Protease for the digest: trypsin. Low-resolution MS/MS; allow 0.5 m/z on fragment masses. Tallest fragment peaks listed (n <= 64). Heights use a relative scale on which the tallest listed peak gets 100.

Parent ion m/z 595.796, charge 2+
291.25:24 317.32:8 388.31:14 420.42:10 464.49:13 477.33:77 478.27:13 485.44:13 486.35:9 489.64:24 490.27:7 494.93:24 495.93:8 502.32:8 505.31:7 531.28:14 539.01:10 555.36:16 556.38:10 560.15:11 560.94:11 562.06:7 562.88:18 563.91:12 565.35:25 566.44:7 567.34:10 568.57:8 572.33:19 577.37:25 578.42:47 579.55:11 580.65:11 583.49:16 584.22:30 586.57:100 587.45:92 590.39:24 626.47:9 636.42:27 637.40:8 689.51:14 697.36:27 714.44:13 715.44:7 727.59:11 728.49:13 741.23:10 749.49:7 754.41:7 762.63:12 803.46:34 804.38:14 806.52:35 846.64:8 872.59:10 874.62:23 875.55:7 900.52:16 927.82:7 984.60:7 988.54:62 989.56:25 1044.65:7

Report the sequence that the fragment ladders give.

Precursor neutral mass is 1189.577 Da (m/z 595.796, charge state 2+).

y ions: C-terminus first, starting mass water plus a proton (19.018):
y? 291.25: +272.23 = a gap of unknown composition
y? 420.42: +129.17 = E
y? 477.33: +56.91 = G
y? 590.39: +113.06 = L/I
y? 689.51: +99.12 = V
y? 803.46: +113.95 = N
y? 874.62: +71.16 = A
y? 988.54: +113.92 = N
Spacing between the final y ion and MH+: 202.04 = a gap that fits A + M, or C + V, or D + S, or T + T (order open)

Beginning at a proton (1.007), read the b ions from the N-terminus:
b? 317.32: +316.31 = a gap of unknown composition
b? 388.31: +70.99 = A
b? 502.32: +114.01 = N
b? 714.44: +212.12 = a gap that fits D + P, or L/I + V (order open)
b? 900.52: +186.08 = a gap that fits W, or A + D, or E + G, or S + V (order open)
b? 1044.65: +144.13 = a gap that fits G + S (order open)
Gap between the last b ion and the whole peptide (MH+, less water): 127.92 = K/Q

That gives <gap 202.04>NANVLGE<gap 144.13>(K/Q); these steps do not settle the rest. Any L could be I.

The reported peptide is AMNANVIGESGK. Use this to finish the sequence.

The gap of 202.04 is AM, calculated 202.078.
The gap of 144.13 is SG, calculated 144.053.
Total: 1189.576 Da calculated, 1189.577 Da from the precursor.

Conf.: confident, 99%
Marked peaks: 291.25 y3, 317.32 b3, 388.31 b4, 420.42 y4, 477.33 y5, 478.27 y5+i, 494.93 y10²⁺, 502.32 b5, 586.57 precursor-H2O²⁺, 590.39 y6, 689.51 y7, 697.36 b7-NH3, 714.44 b7, 715.44 b7+i, 754.41 b8-NH3, 803.46 y8, 804.38 y8+i, 874.62 y9, 875.55 y9+i, 900.52 b9, 988.54 y10, 989.56 y10+i, 1044.65 b11